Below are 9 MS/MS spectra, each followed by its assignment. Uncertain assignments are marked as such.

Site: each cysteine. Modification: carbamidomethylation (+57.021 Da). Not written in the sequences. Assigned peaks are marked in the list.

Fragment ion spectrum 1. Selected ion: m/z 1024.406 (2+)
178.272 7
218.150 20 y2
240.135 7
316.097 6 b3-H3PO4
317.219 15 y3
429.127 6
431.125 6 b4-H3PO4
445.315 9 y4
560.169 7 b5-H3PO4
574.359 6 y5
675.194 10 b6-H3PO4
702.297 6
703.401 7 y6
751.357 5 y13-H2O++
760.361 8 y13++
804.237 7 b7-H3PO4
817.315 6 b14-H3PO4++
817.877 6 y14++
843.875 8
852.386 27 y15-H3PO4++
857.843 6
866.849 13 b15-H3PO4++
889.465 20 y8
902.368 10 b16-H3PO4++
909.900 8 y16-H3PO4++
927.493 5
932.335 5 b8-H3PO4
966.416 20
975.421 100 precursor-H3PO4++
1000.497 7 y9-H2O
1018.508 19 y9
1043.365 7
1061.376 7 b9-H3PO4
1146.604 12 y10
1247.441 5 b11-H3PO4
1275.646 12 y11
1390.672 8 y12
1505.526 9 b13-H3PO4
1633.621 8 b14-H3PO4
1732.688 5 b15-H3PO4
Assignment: MDS(+79.97)DEDEKEGEEEKVAK - near certain
Elemental formula: C78H127N20O40PS
Cleavages seen: 12 of 16
Observed mass: 2046.797 Da
Residues whose order the peaks leave open: M1-S3, G10-E11, A16-K17

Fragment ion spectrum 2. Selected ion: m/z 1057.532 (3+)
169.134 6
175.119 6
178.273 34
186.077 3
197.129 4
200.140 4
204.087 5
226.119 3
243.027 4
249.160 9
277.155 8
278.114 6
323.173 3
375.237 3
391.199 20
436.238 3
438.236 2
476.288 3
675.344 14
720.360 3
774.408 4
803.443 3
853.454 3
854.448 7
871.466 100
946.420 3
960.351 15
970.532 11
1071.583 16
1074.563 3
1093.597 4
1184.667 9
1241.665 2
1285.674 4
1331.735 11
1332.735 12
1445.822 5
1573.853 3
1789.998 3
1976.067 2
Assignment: none found
Observed mass: 3169.574 Da

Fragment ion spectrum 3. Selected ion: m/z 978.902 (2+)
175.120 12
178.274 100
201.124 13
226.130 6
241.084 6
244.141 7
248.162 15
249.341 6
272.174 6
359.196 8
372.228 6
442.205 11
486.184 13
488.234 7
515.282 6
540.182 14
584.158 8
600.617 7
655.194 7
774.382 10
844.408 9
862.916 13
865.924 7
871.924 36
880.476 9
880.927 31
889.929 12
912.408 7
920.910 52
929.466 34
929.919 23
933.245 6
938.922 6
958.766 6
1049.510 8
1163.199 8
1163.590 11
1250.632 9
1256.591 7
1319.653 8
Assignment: no reliable match
Observed mass: 1955.789 Da

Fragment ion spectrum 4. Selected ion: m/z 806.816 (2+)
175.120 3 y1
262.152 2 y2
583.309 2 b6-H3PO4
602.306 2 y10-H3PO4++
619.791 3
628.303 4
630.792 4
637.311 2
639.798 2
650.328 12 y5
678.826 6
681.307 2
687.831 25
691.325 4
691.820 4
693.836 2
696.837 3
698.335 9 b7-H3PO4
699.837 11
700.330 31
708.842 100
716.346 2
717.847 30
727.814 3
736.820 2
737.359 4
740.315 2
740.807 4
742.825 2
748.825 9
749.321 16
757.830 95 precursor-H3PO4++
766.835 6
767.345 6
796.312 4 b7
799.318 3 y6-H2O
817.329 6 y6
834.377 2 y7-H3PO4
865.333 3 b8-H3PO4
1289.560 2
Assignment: SGS(+79.97)RGRDS(+79.97)PYQSR - toss-up; else S(+79.97)GSRGRDS(+79.97)PYQSR - toss-up
Too few site-determining ions to place the modification firmly.
Observed mass: 1611.617 Da

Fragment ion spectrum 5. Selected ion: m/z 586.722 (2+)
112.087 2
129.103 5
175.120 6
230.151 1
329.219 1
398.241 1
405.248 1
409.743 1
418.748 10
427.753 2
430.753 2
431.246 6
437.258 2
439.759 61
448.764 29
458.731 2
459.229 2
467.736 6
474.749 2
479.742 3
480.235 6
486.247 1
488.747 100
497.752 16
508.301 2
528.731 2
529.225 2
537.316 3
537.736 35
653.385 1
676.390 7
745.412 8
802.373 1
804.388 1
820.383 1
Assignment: unidentified
Observed mass: 1171.429 Da

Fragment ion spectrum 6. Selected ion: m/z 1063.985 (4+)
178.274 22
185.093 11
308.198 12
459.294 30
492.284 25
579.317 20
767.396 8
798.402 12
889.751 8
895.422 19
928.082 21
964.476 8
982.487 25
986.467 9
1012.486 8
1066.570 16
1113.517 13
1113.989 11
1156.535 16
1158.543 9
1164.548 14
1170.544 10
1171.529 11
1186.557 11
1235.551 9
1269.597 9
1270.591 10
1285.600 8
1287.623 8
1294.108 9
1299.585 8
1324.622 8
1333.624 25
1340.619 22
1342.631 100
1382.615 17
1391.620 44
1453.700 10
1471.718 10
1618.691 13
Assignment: not identified
Observed mass: 4251.911 Da

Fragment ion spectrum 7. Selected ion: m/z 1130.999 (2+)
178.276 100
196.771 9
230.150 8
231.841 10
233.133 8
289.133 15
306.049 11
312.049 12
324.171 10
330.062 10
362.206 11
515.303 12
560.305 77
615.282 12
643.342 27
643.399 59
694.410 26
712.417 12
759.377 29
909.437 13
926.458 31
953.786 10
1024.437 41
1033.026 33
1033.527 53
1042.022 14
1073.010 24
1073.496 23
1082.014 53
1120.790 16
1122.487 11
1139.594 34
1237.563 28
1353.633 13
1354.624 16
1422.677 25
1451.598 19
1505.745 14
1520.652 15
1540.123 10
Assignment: not identified
Observed mass: 2259.983 Da

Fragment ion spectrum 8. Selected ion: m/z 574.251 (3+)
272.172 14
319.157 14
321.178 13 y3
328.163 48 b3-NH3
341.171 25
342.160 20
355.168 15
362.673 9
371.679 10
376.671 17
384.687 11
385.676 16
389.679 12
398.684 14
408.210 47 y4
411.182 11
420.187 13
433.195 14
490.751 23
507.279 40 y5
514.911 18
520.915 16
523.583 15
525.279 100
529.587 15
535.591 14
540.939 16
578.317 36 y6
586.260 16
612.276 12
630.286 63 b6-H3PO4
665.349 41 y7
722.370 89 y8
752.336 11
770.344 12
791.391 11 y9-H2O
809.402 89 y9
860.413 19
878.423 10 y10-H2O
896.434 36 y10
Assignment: TSRDTS(+79.97)PSSGSAVSSSK - toss-up; else T(+79.97)SRDTSPSSGSAVSSSK - long shot; else TSRDT(+79.97)SPSSGSAVSSSK - long shot; else TS(+79.97)RDTSPSSGSAVSSSK - long shot
Too few site-determining ions to place the modification firmly.
Observed mass: 1719.731 Da

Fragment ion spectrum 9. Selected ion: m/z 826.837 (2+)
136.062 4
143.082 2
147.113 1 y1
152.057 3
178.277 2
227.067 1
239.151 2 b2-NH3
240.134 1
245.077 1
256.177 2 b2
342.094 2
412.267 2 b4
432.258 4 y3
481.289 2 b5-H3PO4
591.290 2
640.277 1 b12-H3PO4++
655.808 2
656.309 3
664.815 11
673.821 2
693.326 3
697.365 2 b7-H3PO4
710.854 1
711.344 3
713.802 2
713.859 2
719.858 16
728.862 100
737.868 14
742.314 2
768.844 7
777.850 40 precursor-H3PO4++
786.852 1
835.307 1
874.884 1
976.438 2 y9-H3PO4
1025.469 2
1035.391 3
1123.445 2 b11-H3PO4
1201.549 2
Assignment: VRGVS(+79.97)SES(+79.97)SGDREK - toss-up; else VRGVS(+79.97)SESS(+79.97)GDREK - toss-up
Too few site-determining ions to place the modification firmly.
Observed mass: 1651.659 Da

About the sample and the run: Species listed for the study: Saccharomyces cerevisiae and Homo sapiens. These spectra were measured on Orbitrap Fusion Lumos.